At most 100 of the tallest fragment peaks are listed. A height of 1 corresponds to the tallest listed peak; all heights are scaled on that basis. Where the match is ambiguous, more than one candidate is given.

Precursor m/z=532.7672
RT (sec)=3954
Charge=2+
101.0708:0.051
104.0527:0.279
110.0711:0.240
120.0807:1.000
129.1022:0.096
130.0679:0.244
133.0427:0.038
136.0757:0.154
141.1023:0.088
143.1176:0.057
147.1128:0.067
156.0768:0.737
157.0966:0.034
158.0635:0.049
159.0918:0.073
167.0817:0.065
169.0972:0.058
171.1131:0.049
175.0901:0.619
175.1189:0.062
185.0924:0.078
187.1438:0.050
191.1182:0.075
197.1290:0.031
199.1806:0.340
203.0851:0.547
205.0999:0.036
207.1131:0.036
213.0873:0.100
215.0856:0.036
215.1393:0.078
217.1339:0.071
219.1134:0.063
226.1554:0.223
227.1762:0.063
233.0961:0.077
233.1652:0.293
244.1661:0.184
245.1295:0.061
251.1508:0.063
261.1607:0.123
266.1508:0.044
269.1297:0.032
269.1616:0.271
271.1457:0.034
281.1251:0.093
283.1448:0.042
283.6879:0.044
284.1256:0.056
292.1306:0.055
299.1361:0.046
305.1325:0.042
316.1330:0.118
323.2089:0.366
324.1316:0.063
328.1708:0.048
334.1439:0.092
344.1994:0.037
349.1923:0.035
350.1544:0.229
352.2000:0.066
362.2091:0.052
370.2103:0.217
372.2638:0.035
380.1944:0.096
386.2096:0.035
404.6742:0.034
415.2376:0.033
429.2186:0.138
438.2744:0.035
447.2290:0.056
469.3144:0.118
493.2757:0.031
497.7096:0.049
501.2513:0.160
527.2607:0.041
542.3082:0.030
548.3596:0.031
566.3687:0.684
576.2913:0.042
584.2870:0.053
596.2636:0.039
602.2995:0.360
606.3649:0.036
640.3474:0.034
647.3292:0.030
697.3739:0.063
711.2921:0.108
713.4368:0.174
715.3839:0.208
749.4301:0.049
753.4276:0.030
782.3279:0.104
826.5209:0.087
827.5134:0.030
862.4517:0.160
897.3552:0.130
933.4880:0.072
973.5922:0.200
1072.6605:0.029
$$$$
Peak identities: 104.05 = Imm-M, 110.07 = Imm-H, 120.08 = Imm-F, 156.08 = y1, 175.09 = a2, 187.14 = int LT-CO, 191.12 = int AF-CO, 197.13 = int LT-H2O, 203.09 = b2, 205.10 = int TM-CO, 215.09 = int TM-H2O, 215.14 = int LT, 219.11 = int AF, 233.10 = int TM, 233.17 = int FL-CO, 251.15 = y2-H2O, 261.16 = int FL, 269.16 = y2, 316.13 = int TMT-H2O, 334.14 = int TMT, 344.20 = int FLT-H2O, 349.19 = y6-H2O 2+, 350.15 = b3, 352.20 = y3-H2O, 362.21 = int FLT, 370.21 = y3, 447.23 = int LTMT, 501.25 = y4, 584.29 = y5-H2O, 602.30 = y5, 697.37 = y6-H2O, 715.38 = y6, 862.45 = y7, 933.49 = y8
Leading candidate: MAFLTMTLH - 99%
Modified residues: none
Elemental formula: C48H77N11O12S2
Monoisotopic mass: 1063.5195 Da
Mass error: +0.4 ppm
From protein: Phosphatidylinositol-glycan-specific phospholipase D (GPLD1, A0A6J2DMD4)
Location: 682-690
Termini: one end was not made by the enzyme
Stretches of unproven order: none

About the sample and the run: Source organism: Zalophus californianus. Sample details: material: plasma, undepleted. Protein digestion was performed with trypsin. The peptides were measured on Orbitrap Fusion Lumos.